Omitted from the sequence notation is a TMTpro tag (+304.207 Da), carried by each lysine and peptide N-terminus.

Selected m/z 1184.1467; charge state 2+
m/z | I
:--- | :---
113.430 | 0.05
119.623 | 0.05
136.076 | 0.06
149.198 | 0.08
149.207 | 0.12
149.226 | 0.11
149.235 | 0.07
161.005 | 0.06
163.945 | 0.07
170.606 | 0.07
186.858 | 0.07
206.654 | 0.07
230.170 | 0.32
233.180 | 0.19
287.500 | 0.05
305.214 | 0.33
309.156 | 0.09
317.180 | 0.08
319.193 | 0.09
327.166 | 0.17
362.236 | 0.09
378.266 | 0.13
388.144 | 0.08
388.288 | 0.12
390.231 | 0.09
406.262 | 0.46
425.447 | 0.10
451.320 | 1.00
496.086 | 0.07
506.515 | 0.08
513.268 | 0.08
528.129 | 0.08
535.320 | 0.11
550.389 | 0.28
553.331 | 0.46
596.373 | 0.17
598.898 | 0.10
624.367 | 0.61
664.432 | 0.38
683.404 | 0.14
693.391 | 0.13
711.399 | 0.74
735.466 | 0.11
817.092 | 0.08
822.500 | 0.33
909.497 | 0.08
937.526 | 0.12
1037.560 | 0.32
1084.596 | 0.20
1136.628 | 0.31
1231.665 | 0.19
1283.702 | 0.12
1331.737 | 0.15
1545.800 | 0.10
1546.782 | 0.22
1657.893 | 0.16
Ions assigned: 305.21 intact tag; 309.16 int. PTQ-H2O; 327.17 int. PTQ; 378.27 a1+; 388.14 int. DSAN; 406.26 b1+; 451.32 y1+; 535.32 b2-H2O+; 550.39 y2+; 553.33 b2+; 596.37 a3+; 624.37 b3+; 664.43 y3+; 683.40 a4+; 693.39 b4-H2O+; 711.40 b4+; 735.47 y4+; 822.50 y5+; 909.50 b6+; 937.53 y6+; 1037.56 b7+; 1084.60 y7+; 1136.63 b8+; 1231.67 y8+; 1283.70 b9+; 1545.80 b11+
Likeliest peptide: TFASPTQVFFDSANVK - firm, 99%
Modifications: only the fixed ones | Theoretical neutral mass: 2366.2767 Da | Precursor error: +0.9 ppm | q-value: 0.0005 | Organism: Mus musculus | Precursor neutral mass: 2366.279 Da | Termini: one end was not made by the enzyme

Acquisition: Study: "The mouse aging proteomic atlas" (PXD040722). Source organism: Mus musculus. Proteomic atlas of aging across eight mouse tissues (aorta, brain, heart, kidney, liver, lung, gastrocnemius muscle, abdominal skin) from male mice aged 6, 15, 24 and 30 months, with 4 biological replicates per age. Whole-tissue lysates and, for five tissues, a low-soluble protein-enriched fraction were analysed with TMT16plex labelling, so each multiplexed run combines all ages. Sample conditions: strain: C57BL/6J; genotype: wild type; mixed in run: ages 6, 15, 24 and 30 months. Digestion was done with trypsin. The instrument used was Orbitrap Fusion Lumos.